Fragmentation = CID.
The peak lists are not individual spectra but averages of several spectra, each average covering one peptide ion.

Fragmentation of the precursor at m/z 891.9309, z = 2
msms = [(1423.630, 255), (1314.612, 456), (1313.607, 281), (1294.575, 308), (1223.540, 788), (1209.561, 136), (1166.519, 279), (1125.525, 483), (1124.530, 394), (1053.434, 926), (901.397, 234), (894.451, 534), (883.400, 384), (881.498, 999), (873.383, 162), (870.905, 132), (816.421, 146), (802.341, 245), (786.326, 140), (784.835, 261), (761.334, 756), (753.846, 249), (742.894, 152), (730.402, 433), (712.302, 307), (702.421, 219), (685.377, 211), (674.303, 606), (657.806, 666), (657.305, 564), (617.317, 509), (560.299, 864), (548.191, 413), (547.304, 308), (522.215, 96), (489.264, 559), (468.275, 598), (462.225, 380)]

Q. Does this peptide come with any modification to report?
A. No, nothing to report.

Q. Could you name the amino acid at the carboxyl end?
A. Arginine, i.e. R.

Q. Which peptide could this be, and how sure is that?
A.
1. FLVEAGLYESPDESAR: confident, 99%

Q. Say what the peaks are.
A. {"1053.43": "y9", "560.30": "b5", "1223.54": "y11", "761.33": "y7", "674.30": "y6", "489.26": "b4", "617.32": "b6", "730.40": "b7", "883.40": "parent-NH3++", "462.23": "y4", "1294.58": "y12", "1166.52": "y10"}

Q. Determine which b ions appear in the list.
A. b4, b5, b6 and b7.

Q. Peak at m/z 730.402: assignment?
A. m/z 730.402 corresponds to b7, i.e. the first 7 residues (FLVEAGL), charge 1+.

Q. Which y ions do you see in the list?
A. y4, y6, y7, y9, y10, y11 and y12.